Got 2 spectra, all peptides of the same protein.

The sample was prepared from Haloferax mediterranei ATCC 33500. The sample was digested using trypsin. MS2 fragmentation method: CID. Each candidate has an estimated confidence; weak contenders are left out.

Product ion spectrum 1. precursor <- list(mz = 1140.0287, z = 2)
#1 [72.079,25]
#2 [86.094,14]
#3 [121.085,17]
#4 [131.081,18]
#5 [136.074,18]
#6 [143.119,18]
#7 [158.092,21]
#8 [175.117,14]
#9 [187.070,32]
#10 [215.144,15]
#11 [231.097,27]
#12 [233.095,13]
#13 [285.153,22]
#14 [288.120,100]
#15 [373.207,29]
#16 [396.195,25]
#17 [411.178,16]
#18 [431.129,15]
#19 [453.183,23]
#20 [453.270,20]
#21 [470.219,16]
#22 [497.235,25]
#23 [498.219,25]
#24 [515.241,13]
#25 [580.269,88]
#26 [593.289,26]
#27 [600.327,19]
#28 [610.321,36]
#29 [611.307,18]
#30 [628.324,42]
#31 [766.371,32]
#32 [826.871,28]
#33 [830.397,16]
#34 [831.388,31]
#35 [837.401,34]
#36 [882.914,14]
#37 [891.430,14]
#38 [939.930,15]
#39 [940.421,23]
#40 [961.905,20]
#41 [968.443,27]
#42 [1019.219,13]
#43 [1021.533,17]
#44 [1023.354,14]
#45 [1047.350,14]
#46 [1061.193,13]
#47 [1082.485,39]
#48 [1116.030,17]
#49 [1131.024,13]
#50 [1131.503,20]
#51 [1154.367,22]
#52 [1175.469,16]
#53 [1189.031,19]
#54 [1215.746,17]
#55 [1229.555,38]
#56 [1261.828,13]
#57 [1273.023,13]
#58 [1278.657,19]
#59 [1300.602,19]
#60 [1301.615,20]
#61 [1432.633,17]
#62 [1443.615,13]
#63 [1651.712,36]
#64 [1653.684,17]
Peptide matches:
- TEGINIGYMAFNMASVEEFR	0.99
Labelled peaks:
#1 [72.079,25] = imm(V)
#2 [86.094,14] = imm(L/I)
#3 [121.085,17] = ?
#4 [131.081,18] = ?
#5 [136.074,18] = imm(Y)
#6 [143.119,18] = ?
#7 [158.092,21] = y1-NH3+
#8 [175.117,14] = y1+
#9 [187.070,32] = int EG
#10 [215.144,15] = ?
#11 [231.097,27] = b2+
#12 [233.095,13] = ?
#13 [285.153,22] = int GIN
#14 [288.120,100] = b3+
#15 [373.207,29] = ?
#16 [396.195,25] = ?
#17 [411.178,16] = ?
#18 [431.129,15] = ?
#19 [453.183,23] = ?
#20 [453.270,20] = ?
#21 [470.219,16] = ?
#22 [497.235,25] = b5-H2O+
#23 [498.219,25] = b5-NH3+
#24 [515.241,13] = b5+
#25 [580.269,88] = y4+
#26 [593.289,26] = ?
#27 [600.327,19] = ?
#28 [610.321,36] = b6-H2O+
#29 [611.307,18] = b6-NH3+
#30 [628.324,42] = b6+
#31 [766.371,32] = y6+
#32 [826.871,28] = ?
#33 [830.397,16] = b8-H2O+
#34 [831.388,31] = b8-NH3+
#35 [837.401,34] = y7+
#36 [882.914,14] = y15++
#37 [891.430,14] = ?
#38 [939.930,15] = y16++
#39 [940.421,23] = ?
#40 [961.905,20] = ?
#41 [968.443,27] = y8+
#42 [1019.219,13] = ?
#43 [1021.533,17] = ?
#44 [1023.354,14] = ?
#45 [1047.350,14] = ?
#46 [1061.193,13] = ?
#47 [1082.485,39] = y9+
#48 [1116.030,17] = ?
#49 [1131.024,13] = prec-H2O++
#50 [1131.503,20] = prec-NH3++
#51 [1154.367,22] = ?
#52 [1175.469,16] = ?
#53 [1189.031,19] = ?
#54 [1215.746,17] = ?
#55 [1229.555,38] = y10+
#56 [1261.828,13] = ?
#57 [1273.023,13] = ?
#58 [1278.657,19] = ?
#59 [1300.602,19] = y11+
#60 [1301.615,20] = y11+ iso1
#61 [1432.633,17] = ?
#62 [1443.615,13] = ?
#63 [1651.712,36] = y14+
#64 [1653.684,17] = ?

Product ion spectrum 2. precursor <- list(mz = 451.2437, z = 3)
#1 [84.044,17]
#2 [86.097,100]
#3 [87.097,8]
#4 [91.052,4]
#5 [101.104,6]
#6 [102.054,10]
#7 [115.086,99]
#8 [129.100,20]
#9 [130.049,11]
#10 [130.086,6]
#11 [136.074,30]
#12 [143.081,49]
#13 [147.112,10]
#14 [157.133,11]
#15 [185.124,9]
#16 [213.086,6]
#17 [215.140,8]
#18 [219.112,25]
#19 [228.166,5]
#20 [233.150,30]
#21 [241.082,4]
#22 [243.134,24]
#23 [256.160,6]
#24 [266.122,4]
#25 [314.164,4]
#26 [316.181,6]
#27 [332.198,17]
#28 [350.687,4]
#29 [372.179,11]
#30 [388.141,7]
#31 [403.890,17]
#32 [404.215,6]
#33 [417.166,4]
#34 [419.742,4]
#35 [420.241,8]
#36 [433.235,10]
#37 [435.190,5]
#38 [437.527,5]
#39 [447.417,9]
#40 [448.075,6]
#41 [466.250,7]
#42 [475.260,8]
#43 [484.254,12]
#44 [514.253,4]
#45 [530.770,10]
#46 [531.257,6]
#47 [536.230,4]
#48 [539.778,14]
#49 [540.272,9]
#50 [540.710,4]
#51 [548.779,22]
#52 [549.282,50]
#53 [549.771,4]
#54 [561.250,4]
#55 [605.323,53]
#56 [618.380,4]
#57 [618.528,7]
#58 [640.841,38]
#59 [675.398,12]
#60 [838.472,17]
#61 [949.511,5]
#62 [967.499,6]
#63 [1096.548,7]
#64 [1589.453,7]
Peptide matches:
- AAIEEYGTELKK	0.99
Labelled peaks:
#1 [84.044,17] = imm(E-H2O)
#2 [86.097,100] = imm(L/I)
#3 [87.097,8] = ?
#4 [91.052,4] = ?
#5 [101.104,6] = ?
#6 [102.054,10] = imm(E)
#7 [115.086,99] = a2+
#8 [129.100,20] = y1-H2O+
#9 [130.049,11] = ?
#10 [130.086,6] = y1-NH3+
#11 [136.074,30] = imm(Y)
#12 [143.081,49] = b2+
#13 [147.112,10] = y1+
#14 [157.133,11] = ?
#15 [185.124,9] = ?
#16 [213.086,6] = ?
#17 [215.140,8] = int IE-CO
#18 [219.112,25] = ?
#19 [228.166,5] = ?
#20 [233.150,30] = ?
#21 [241.082,4] = ?
#22 [243.134,24] = int IE
#23 [256.160,6] = ?
#24 [266.122,4] = ?
#25 [314.164,4] = ?
#26 [316.181,6] = ?
#27 [332.198,17] = ?
#28 [350.687,4] = ?
#29 [372.179,11] = int IEE
#30 [388.141,7] = ?
#31 [403.890,17] = ?
#32 [404.215,6] = ?
#33 [417.166,4] = ?
#34 [419.742,4] = y7++
#35 [420.241,8] = ?
#36 [433.235,10] = ?
#37 [435.190,5] = ?
#38 [437.527,5] = ?
#39 [447.417,9] = ?
#40 [448.075,6] = ?
#41 [466.250,7] = ?
#42 [475.260,8] = y8-H2O++
#43 [484.254,12] = y8++
#44 [514.253,4] = b5+
#45 [530.770,10] = ?
#46 [531.257,6] = ?
#47 [536.230,4] = ?
#48 [539.778,14] = y9-H2O++
#49 [540.272,9] = y9-NH3++
#50 [540.710,4] = ?
#51 [548.779,22] = y9++
#52 [549.282,50] = ?
#53 [549.771,4] = ?
#54 [561.250,4] = ?
#55 [605.323,53] = y10++
#56 [618.380,4] = y5+
#57 [618.528,7] = ?
#58 [640.841,38] = y11++
#59 [675.398,12] = y6+
#60 [838.472,17] = y7+
#61 [949.511,5] = y8-H2O+
#62 [967.499,6] = y8+
#63 [1096.548,7] = y9+
#64 [1589.453,7] = ?

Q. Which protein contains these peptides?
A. ABC transporter substrate-binding protein (oppA, I3R270).

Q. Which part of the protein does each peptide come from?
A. AAIEEYGTELKK (212-223), TEGINIGYMAFNMASVEEFR (306-325).

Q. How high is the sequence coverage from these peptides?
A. Sequence coverage is 6% (32 of 572 residues).